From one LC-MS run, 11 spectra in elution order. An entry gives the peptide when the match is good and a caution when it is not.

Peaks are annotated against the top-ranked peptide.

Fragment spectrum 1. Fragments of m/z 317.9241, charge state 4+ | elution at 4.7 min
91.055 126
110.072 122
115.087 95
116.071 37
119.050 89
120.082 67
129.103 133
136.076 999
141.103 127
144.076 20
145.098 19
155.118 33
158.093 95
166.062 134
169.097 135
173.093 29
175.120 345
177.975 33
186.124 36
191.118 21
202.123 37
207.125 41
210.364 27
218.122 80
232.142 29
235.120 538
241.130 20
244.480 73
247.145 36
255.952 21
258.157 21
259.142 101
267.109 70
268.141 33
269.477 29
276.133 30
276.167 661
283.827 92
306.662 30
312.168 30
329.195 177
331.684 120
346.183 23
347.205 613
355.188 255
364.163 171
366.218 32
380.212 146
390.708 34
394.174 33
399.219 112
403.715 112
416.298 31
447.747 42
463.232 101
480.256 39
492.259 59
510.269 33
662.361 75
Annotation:
- H immonium, 110.072
- Y immonium, 136.076
- internal PA-CO, 141.103
- internal AT-CO, 145.098
- y1-NH3, 158.093
- internal PA, 169.097
- internal AT, 173.093
- y1, 175.120
- a2, 207.125
- b2, 235.120
- y2-H2O, 258.157
- y2-NH3, 259.142
- internal HE, 267.109
- y2, 276.167
- y3-H2O, 329.195
- y3, 347.205
- b3, 364.163
- b7^2+, 380.212
- b4, 463.232
- y4-H2O, 492.259
- y4, 510.269
Top candidate: PHEVKPAYATR
Confidence in the match: 0.99
PTMs: none
Explained intensity: 67%
Cleavages seen: 7 of 10
Species: Homo sapiens

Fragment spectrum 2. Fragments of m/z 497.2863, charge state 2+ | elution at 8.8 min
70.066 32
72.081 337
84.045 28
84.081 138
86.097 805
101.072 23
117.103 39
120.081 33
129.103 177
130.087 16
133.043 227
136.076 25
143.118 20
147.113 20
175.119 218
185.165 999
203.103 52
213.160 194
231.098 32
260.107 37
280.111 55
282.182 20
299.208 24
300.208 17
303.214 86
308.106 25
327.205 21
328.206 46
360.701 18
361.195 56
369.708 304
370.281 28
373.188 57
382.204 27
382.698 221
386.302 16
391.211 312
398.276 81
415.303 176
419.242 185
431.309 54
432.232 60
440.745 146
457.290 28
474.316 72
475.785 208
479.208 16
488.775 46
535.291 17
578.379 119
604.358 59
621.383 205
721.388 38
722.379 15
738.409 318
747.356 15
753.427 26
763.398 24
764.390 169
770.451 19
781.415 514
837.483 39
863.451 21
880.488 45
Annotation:
- V immonium, 72.081
- K-NH3 immonium, 84.081
- L/I immonium, 86.097
- F immonium, 120.081
- C(cam) immonium, 133.043
- y1, 175.119
- a2, 185.165
- b2, 213.160
- internal VC(+57.02), 260.107
- internal C(+57.02)F-CO, 280.111
- y2, 303.214
- internal C(+57.02)F, 308.106
- b3, 373.188
- y5-NH3^2+, 382.698
- y5^2+, 391.211
- y6-NH3^2+, 432.232
- y6^2+, 440.745
- y3-NH3, 457.290
- y3, 474.316
- internal C(+57.02)FK(+43.01), 479.208
- precursor-NH3^2+, 488.775
- y4-NH3, 604.358
- y4, 621.383
- y5-NH3, 764.390
- y5, 781.415
- y6-NH3, 863.451
- y6, 880.488
Top candidate: LVC(+57.02)FK(+43.01)KR
Confidence in the match: 0.85
PTMs: carbamidomethylation on C3 and carbamylation on K5
Explained intensity: 68%
Cleavages seen: 6 of 6
Species: Schistosoma japonicum

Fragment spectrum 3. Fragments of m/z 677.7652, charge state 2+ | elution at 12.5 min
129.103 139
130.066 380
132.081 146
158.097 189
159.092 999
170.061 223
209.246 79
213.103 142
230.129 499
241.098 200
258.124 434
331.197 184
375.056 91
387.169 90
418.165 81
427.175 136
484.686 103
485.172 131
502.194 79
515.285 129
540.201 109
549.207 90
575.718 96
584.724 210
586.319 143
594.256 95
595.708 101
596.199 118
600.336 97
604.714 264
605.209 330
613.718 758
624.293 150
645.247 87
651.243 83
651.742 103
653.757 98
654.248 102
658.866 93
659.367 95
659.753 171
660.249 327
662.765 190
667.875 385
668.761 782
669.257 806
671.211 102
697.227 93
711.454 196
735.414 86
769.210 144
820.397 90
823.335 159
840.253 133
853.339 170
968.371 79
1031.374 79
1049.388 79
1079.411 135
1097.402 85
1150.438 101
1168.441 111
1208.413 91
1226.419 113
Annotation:
- y1-H2O, 129.103
- W immonium, 159.092
- a2, 230.129
- b2, 258.124
- y3, 331.197
- b3, 387.169
- y9-H2O^2+, 418.165
- y9^2+, 427.175
- y10^2+, 484.686
- b4, 502.194
- y5, 515.285
- y11-H2O^2+, 540.201
- y11^2+, 549.207
- y12-H2O^2+, 575.718
- y12^2+, 584.724
- y6, 586.319
- precursor-H2O^2+, 668.761
- precursor-NH3^2+, 669.257
- b7, 769.210
- b8, 840.253
- y9, 853.339
- y10, 968.371
- y11-H2O, 1079.411
- y11, 1097.402
- y12-H2O, 1150.438
- y12, 1168.441
- b12, 1208.413
Top candidate: WAEDGGDAPSPSK plus a calcium ion in place of two protons (+37.947 Da), site not determined
Confidence in the match: 0.90
Species: Homo sapiens

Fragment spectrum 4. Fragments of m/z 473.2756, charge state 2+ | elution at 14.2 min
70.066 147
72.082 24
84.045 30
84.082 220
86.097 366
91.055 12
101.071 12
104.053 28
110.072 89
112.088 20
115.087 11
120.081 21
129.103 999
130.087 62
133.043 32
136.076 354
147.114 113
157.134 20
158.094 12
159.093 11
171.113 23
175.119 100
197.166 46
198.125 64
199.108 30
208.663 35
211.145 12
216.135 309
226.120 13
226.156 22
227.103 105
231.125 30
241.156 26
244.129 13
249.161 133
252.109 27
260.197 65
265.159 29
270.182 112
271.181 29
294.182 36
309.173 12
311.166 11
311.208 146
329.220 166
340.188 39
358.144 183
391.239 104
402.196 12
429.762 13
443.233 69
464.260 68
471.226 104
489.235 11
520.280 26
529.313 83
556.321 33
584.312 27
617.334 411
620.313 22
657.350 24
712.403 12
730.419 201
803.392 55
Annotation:
- P immonium, 70.066
- E-H2O immonium, 84.045
- K-NH3 immonium, 84.082
- L/I immonium, 86.097
- M immonium, 104.053
- y1-H2O, 129.103
- y1-NH3, 130.087
- y1, 147.114
- b2-H2O, 198.125
- b2-NH3, 199.108
- internal LP, 211.145
- b2, 216.135
- internal PE, 227.103
- y2, 260.197
- y5^2+, 309.173
- b3-H2O, 311.208
- b3, 329.220
- internal LPE, 340.188
- internal PEM, 358.144
- y3, 391.239
- y7^2+, 429.762
- internal LPEM, 471.226
- y4, 520.280
- y5, 617.334
- y6-H2O, 712.403
- y6, 730.419
Top candidate: SKLPEMLK
Confidence in the match: 0.99
PTMs: none
Explained intensity: 70%
Cleavages seen: 7 of 7
Species: Schistosoma japonicum

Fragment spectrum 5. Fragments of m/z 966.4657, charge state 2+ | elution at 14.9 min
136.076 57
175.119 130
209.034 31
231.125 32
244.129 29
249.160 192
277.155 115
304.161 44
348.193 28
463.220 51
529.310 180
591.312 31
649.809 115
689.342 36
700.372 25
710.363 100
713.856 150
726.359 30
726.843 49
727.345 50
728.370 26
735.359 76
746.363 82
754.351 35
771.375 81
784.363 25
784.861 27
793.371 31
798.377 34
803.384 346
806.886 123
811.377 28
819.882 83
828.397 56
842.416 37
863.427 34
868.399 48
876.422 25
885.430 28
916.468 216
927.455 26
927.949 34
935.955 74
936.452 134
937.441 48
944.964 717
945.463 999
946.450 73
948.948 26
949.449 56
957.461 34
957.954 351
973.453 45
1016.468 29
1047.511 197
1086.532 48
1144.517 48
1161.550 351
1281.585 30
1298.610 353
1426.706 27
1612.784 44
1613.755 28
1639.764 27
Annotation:
- Y immonium, 136.076
- y1, 175.119
- a2, 249.160
- b2, 277.155
- y2, 304.161
- b3, 348.193
- b4, 463.220
- y4, 529.310
- y11^2+, 649.809
- y5, 689.342
- y12-H2O^2+, 726.359
- y12-NH3^2+, 726.843
- y12-NH3^2+ isotope, 727.345
- y12^2+, 735.359
- y6, 746.363
- b6-NH3, 754.351
- b6, 771.375
- y13-NH3^2+, 784.363
- y13-NH3^2+ isotope, 784.861
- y7, 803.384
- y14-NH3^2+, 819.882
- y14^2+, 828.397
- b7-NH3, 868.399
- y15-NH3^2+, 876.422
- b7, 885.430
- y8, 916.468
- precursor-H2O^2+, 957.461
- precursor-NH3^2+, 957.954
- b8, 1016.468
- y9, 1047.511
- y10-NH3, 1144.517
- y10, 1161.550
- y11-NH3, 1281.585
- y11, 1298.610
Top candidate: YIADK(+43.01)HNMLGGC(+57.02)PKER
Confidence in the match: 0.75
Other contenders: (+43.01)-YIADKHNMLGGC(+57.02)PKER (prob. 0.15)
Same sequence; the site is what is uncertain.
Species: Schistosoma japonicum

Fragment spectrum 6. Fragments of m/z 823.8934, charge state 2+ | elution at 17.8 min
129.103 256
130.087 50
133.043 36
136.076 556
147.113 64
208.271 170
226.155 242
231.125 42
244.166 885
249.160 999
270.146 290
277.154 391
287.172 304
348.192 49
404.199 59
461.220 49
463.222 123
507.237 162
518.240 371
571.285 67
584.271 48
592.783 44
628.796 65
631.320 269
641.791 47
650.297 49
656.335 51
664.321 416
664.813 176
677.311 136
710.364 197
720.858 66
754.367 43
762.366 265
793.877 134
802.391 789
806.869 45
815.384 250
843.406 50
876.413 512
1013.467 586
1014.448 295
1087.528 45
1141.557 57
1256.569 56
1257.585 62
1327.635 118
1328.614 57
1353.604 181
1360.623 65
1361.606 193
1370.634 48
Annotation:
- y1-H2O, 129.103
- y1-NH3, 130.087
- C(cam) immonium, 133.043
- Y immonium, 136.076
- y1, 147.113
- y2-H2O, 226.155
- y2, 244.166
- a2, 249.160
- b2, 277.154
- b3, 348.192
- y3, 404.199
- y4, 461.220
- b4, 463.222
- y9^2+, 507.237
- y5, 518.240
- y10-NH3^2+, 584.271
- y10^2+, 592.783
- y6, 631.320
- y11-NH3^2+, 641.791
- y11^2+, 650.297
- y12-NH3^2+, 677.311
- y7, 762.366
- precursor-NH3^2+, 815.384
- y8, 876.413
- y9, 1013.467
- y12-NH3, 1353.604
- y12, 1370.634
Top candidate: YIADK(+43.01)HNMLGGC(+57.02)PK
Confidence in the match: 0.80
Other contenders: (+43.01)-YIADKHNMLGGC(+57.02)PK (prob. 0.10)
Same sequence; the site is what is uncertain.
Species: Schistosoma japonicum

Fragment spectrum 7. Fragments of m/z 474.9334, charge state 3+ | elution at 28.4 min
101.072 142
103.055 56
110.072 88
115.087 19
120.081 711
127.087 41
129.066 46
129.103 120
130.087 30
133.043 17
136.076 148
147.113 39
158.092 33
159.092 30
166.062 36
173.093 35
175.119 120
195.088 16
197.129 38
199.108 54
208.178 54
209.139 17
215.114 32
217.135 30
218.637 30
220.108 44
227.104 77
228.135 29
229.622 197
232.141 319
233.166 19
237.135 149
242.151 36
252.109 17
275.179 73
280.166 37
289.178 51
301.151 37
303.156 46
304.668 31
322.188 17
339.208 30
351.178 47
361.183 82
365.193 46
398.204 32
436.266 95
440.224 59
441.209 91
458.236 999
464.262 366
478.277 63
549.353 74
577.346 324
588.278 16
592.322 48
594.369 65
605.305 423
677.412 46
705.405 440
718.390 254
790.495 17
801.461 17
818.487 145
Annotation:
- Q immonium, 101.072
- H immonium, 110.072
- F immonium, 120.081
- y1-NH3, 158.092
- y1, 175.119
- internal HG, 195.088
- internal PE-CO, 199.108
- a2, 209.139
- y2-NH3, 215.114
- internal PE, 227.104
- internal GGL, 228.135
- y4^2+, 229.622
- y2, 232.141
- b2, 237.135
- internal LQ, 242.151
- internal HGG, 252.109
- b6^2+, 289.178
- y5^2+, 303.156
- b4, 351.178
- y3, 361.183
- internal HGGL, 365.193
- a5, 436.266
- y4-H2O, 440.224
- y4-NH3, 441.209
- y4, 458.236
- b5, 464.262
- a6, 549.353
- b6, 577.346
- y5-NH3, 588.278
- y5, 605.305
- a7, 677.412
- b7, 705.405
- y6, 718.390
- a8, 790.495
- b8-NH3, 801.461
- b8, 818.487
Top candidate: VHGGLLQIFPEGR
Confidence in the match: 0.99
PTMs: none
Explained intensity: 82%
Cleavages seen: 10 of 12
Species: Homo sapiens

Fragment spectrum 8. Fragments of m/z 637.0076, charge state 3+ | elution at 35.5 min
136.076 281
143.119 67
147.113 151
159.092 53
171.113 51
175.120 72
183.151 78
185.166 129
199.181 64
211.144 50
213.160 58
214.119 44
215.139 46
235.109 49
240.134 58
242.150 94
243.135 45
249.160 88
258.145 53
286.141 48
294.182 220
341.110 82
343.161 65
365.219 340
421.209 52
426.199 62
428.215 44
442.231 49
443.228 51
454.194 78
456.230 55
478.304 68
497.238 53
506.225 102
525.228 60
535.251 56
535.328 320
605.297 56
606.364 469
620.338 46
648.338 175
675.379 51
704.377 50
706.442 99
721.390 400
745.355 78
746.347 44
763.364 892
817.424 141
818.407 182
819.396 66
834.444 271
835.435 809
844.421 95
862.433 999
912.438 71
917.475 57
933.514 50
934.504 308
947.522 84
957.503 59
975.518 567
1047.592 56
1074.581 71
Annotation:
- Y immonium, 136.076
- internal GL-CO, 143.119
- y1, 147.113
- internal GL, 171.113
- internal VL-CO, 185.166
- internal VL, 213.160
- internal VN, 214.119
- b2-H2O, 240.134
- internal AGI, 242.150
- b2, 258.145
- internal GLD, 286.141
- y2, 294.182
- internal GGLD, 343.161
- y3, 365.219
- b3, 421.209
- internal LVNN(+0.98), 442.231
- y4, 478.304
- b5, 535.251
- y5, 535.328
- y6, 606.364
- a6, 620.338
- b6, 648.338
- y7, 721.390
- b7-H2O, 745.355
- b7, 763.364
- y8-NH3, 818.407
- a8, 834.444
- y8, 835.435
- b8-H2O, 844.421
- b8, 862.433
- y9-NH3, 917.475
- y9, 934.504
- a9, 947.522
- b9-H2O, 957.503
- b9, 975.518
- y10, 1047.592
- b10, 1074.581
Top candidate: KEYGGLDVLVNN(+0.98)AGIAFK
Confidence in the match: 0.99
PTMs: deamidation on N12
Explained intensity: 82%
Cleavages seen: 15 of 17
Species: Homo sapiens

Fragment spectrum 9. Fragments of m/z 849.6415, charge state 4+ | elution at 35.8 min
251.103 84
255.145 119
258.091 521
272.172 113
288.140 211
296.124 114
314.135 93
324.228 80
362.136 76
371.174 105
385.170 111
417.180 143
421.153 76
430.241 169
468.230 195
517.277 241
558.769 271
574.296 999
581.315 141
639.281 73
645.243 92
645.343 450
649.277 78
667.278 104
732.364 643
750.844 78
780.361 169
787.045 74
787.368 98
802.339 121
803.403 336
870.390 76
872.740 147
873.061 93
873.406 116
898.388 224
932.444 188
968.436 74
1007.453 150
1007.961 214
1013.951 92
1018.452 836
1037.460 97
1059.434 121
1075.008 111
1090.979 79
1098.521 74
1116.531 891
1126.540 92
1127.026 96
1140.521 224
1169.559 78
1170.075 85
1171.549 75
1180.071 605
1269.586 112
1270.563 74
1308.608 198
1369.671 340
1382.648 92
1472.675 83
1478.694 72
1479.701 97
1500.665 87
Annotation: no assignments
Top candidate: not identified

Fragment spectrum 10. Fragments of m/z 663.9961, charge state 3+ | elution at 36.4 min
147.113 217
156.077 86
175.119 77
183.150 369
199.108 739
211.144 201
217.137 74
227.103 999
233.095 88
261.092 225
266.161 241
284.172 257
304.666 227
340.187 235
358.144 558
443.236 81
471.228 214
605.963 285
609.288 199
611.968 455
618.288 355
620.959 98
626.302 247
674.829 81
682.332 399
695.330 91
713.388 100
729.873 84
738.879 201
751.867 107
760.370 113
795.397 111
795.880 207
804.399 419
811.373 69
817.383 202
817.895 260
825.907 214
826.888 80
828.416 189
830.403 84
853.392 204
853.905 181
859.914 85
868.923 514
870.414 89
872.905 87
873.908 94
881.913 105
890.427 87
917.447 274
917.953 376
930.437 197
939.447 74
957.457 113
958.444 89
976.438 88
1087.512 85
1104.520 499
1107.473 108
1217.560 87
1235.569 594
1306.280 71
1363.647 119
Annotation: no assignments
Top candidate: no reliable match

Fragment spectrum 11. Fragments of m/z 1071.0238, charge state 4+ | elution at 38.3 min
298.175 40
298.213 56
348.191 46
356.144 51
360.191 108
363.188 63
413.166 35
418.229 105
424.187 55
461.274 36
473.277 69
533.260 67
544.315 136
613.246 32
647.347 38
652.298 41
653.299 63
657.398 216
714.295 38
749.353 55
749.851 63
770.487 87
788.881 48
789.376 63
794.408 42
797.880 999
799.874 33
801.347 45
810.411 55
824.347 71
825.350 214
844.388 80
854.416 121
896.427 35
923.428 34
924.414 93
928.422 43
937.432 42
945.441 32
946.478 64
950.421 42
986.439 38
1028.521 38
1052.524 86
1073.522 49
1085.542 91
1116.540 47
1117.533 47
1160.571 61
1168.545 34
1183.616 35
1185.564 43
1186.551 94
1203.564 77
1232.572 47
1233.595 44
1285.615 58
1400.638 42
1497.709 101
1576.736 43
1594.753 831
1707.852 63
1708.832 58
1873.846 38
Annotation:
- internal TPV, 298.175
- internal LAL, 298.213
- internal YLA, 348.191
- internal PEE, 356.144
- y6-H2O^2+, 360.191
- y3, 363.188
- internal PEEG, 413.166
- internal YLAL, 461.274
- internal PVYL, 473.277
- internal PVYLA, 544.315
- internal PEEGAE, 613.246
- internal PVYLAL, 657.398
- y14^2+, 749.353
- y14^2+ isotope, 749.851
- y15-H2O^2+, 788.881
- y15-NH3^2+, 789.376
- y7, 794.408
- y15^2+, 797.880
- b16^2+, 844.388
- y16^2+, 854.416
- b25^3+, 896.427
- y18^2+, 946.478
- b18-H2O^2+, 950.421
- y9, 1028.521
- y10, 1085.542
- b10, 1117.533
- b11-H2O, 1186.551
- y12, 1285.615
- y13, 1400.638
- y14, 1497.709
- y15-H2O, 1576.736
- y15, 1594.753
- y16, 1707.852
Top candidate: TDM(+15.99)AGPKATK(+100.02)SPEEGAETPVYLALLPPDAEGPHGQFVSEK
Confidence in the match: 0.25
Other contenders: TDM(+15.99)AGPK(+100.02)ATKSPEEGAETPVYLALLPPDAEGPHGQFVSEK (prob. 0.15)
Same sequence; the site is what is uncertain.

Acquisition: The sample comes from Homo sapiens. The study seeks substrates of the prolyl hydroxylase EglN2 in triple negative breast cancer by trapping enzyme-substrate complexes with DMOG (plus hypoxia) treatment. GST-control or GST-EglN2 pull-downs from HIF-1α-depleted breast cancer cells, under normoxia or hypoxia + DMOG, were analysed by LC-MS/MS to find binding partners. Conditions of this sample: material: cell lysate GST pull-down; extract: GST affinity purification, tryptic peptides. The proteins had been digested by trypsin. The peptide ions were fragmented by HCD; the mass spectrometer was Q Exactive.